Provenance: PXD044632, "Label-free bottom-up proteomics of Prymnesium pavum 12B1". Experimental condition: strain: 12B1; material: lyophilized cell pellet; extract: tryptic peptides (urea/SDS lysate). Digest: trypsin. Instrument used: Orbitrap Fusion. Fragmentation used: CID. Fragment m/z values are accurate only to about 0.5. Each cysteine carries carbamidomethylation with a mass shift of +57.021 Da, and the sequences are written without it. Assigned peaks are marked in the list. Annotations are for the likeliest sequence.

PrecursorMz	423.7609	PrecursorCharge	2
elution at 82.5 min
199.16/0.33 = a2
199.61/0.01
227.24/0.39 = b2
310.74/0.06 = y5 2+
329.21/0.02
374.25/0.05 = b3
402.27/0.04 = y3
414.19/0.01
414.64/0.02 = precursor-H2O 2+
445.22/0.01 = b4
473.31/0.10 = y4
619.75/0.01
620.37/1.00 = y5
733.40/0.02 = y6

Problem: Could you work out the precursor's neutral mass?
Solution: Taking the proton mass 1.00728 off the m/z and then multiplying by 2 gives 845.507 Da.

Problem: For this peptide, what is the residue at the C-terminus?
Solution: That is arginine (R).

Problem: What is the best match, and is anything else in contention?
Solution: LLFANLR
Certainty: 0.99